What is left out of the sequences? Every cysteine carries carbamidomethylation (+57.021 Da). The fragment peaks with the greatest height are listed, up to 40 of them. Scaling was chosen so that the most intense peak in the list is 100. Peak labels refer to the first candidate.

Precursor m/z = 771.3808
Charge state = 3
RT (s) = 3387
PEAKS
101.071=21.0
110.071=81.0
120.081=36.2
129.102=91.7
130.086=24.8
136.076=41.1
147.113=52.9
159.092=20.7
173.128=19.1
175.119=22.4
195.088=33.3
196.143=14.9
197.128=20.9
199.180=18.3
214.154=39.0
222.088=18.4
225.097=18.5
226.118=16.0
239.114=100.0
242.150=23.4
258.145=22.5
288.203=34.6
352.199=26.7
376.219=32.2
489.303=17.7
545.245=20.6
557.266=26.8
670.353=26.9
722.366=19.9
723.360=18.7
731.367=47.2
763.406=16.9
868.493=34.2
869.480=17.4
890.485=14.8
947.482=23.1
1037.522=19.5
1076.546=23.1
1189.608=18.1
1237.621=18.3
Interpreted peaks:
y1 +K 147.113
y3 +TQ 376.219
y4 +L 489.303
b2 +TH 239.114
b3 +I 352.199
b10++ 545.245
y1-H2O 129.102
y1-NH3 130.086
y2-NH3 258.145
imm Q 101.071
imm H 110.071
imm F 120.081
imm W 159.092
Top candidate: THISNNHGNNFWNSSLLTQK [probable]
Modifications: none
Elemental formula: C100H150N32O32
Monoisotopic mass: 2311.1094 Da
Precursor error: +4.8 ppm
Intensity explained: 46%
Cleavages seen: 6 of 19
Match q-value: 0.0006
Source protein: Zinc finger protein 761 (ZNF761, Q86XN6)
Protein's organism: Homo sapiens

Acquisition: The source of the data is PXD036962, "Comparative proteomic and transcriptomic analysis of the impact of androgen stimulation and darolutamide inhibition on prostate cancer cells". The sample originates from Homo sapiens. Conditions of this sample: strain: VCaP; material: prostate cancer cell line. Cleaved with trypsin. Run on Q Exactive Plus, fragmented with HCD.